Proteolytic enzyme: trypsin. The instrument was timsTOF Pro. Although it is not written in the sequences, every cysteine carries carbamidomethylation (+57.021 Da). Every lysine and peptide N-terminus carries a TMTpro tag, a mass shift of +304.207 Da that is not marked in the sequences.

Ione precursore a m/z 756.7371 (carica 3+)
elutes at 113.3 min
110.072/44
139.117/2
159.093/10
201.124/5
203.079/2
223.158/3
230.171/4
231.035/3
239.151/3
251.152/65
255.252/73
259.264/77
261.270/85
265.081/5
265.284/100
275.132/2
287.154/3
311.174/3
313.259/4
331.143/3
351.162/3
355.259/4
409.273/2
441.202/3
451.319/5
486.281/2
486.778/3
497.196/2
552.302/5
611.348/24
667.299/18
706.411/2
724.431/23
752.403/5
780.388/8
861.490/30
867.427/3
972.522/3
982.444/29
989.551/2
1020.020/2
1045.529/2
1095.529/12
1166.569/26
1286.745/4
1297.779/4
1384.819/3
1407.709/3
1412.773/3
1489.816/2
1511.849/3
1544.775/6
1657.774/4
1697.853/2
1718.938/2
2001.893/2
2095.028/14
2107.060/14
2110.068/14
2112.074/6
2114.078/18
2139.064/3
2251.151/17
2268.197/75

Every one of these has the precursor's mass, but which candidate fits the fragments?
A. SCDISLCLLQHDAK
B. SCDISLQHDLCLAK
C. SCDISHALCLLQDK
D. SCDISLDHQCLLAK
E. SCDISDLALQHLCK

SCDISDLALQHLCK, option E. Counting the matched b and y ions gives 4 for A, 4 for B, 4 for C, 5 for D and 14 for E.

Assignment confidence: confident
Assigned peaks: immonium H (110.072), y1+ (451.319), y2+ (611.348), b3+ (667.299), y3+ (724.431), b4+ (780.388), y4+ (861.490), b5+ (867.427), y5-NH3+ (972.522), b6+ (982.444), y5+ (989.551), b7+ (1095.529), b8+ (1166.569), y8+ (1286.745), b10+ (1407.709), b11+ (1544.775), precursor+ (2268.197)